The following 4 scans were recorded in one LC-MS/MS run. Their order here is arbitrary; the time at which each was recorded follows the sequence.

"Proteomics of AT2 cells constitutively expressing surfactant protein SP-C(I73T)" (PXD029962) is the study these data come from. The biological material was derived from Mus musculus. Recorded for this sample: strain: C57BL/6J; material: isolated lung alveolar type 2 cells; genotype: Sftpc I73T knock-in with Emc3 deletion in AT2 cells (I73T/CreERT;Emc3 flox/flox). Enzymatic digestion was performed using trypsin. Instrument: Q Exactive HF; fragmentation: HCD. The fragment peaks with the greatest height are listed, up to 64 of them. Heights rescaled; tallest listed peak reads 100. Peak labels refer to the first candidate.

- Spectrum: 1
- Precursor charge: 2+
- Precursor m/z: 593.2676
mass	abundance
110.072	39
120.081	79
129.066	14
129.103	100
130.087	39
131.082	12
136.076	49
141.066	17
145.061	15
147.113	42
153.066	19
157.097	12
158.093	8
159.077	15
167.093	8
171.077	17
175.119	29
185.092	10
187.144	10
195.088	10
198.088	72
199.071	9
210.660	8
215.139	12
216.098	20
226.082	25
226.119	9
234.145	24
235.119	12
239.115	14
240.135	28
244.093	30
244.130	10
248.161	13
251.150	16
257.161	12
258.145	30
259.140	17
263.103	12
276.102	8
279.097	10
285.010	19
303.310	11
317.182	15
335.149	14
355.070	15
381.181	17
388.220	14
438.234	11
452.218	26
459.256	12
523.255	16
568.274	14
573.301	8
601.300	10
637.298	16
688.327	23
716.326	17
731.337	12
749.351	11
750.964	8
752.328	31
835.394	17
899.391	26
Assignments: 129.103 y1-H2O; 120.081 imm F; 198.088 b3-H2O; 147.113 y1; 130.087 y1-NH3; 752.328 y7; 452.218 y4; 899.391 y8; 234.145 y2; 688.327 y7-CH4SO; 216.098 b3; 835.394 y8-CH4SO; 381.181 y3; 141.066 b2-H2O; 637.298 y6; 523.255 y5; 159.077 b2; 317.182 y3-CH4SO; 388.220 y4-CH4SO; 459.256 y5-CH4SO; 131.082 a2; 573.301 y6-CH4SO
Peptide call: ASGAFDNAAM(ox)SK
Match confidence: 99%
RT (min): 15.5

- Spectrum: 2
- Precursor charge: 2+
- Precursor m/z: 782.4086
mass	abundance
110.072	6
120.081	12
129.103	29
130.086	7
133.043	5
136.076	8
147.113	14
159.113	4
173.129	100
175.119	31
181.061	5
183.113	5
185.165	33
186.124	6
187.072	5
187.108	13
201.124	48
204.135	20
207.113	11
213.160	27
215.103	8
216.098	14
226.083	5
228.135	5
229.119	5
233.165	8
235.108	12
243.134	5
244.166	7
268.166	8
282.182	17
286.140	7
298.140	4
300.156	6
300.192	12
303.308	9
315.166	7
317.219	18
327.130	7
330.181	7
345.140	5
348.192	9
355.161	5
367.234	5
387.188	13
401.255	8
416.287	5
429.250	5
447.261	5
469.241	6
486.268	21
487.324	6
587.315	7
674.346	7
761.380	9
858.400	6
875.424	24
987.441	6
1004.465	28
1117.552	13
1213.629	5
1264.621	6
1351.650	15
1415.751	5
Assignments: 185.165 a2; 175.119 y1; 1004.465 y9; 213.160 b2; 875.424 y8; 486.268 y4; 282.182 b3-H2O; 1351.650 y12; 1117.552 y10; 120.081 imm F; 300.192 b3; 761.380 y7; 348.192 int(ISF); 674.346 y6; 286.140 int(STP); 587.315 y5; 330.181 int(ISF-H2O); 1264.621 y11; 469.241 y4-NH3; 987.441 y9-NH3; 858.400 y8-NH3; 447.261 b4; 429.250 b4-H2O
Peptide call: VISFIENSSTPVDR
Match confidence: 99%
RT (min): 76.9

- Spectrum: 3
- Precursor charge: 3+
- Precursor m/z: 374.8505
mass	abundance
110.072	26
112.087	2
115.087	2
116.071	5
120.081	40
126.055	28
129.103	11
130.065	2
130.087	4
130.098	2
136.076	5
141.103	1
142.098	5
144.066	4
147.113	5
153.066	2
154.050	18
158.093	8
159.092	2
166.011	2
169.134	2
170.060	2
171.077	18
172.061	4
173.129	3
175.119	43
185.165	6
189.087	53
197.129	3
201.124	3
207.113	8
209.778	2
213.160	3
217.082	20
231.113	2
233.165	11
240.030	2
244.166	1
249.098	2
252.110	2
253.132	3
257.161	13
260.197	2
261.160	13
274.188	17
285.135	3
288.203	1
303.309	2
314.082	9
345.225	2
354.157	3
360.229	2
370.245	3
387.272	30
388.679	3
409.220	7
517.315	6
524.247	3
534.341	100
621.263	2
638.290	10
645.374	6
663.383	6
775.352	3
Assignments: 175.119 y1; 120.081 imm F; 110.072 imm H; 638.290 y5; 158.093 y1-NH3; 409.220 y3; 775.352 y6; 524.247 y4; 173.129 a2; 201.124 b2; 112.087 imm R-NH3; 621.263 y5-NH3
Peptide call: LSFHNDSFR
Match confidence: 99%
RT (min): 45.2

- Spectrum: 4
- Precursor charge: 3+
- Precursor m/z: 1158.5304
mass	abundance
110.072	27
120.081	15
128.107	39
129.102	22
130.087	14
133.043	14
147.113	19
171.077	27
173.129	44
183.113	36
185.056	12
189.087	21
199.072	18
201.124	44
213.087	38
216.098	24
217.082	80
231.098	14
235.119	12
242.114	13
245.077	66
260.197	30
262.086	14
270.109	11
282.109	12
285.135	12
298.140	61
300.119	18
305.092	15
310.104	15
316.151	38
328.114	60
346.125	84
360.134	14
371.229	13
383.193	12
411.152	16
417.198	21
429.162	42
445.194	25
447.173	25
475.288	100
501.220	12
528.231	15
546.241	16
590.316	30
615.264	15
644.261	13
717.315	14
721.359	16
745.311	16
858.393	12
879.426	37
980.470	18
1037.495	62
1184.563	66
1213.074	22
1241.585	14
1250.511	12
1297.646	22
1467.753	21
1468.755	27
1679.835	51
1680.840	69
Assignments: 475.288 y4; 346.125 int(TDE); 217.082 int(TD); 1680.840 y16 isotope; 245.077 int(DE); 1184.563 y11; 1037.495 y10; 298.140 b3-H2O; 328.114 int(TDE-H2O); 1679.835 y16; 201.124 b2; 173.129 a2; 213.087 int(PD); 316.151 b3; 879.426 y8; 183.113 b2-H2O; 260.197 y2; 590.316 y5; 171.077 int(TS-H2O); 1468.755 y14 isotope; 110.072 imm H; 447.173 int(TDET); 445.194 b4; 216.098 int(SQ); 129.102 y1-H2O; 1297.646 y12; 1467.753 y14; 189.087 int(TS); 417.198 a4; 147.113 y1; 980.470 y9; 199.072 int(TD-H2O); 546.241 b5; 721.359 y6; 120.081 imm F; 615.264 b6-H2O; 528.231 b5-H2O; 305.092 int(SGC(cam)); 360.134 int(C(cam)AQ); 262.086 int(TC(cam)); 130.087 y1-NH3; 133.043 imm C(cam); 231.098 int(ET); 371.229 y3-NH3; 383.193 int(PDGL); 285.135 int(FH); 235.119 int(HP); 270.109 int(PDG)
Peptide call: VTDETSGC(cam)SLTC(cam)AQFHPDGLIFGTGTMDSQIK
Match confidence: 99%
RT (min): 106.2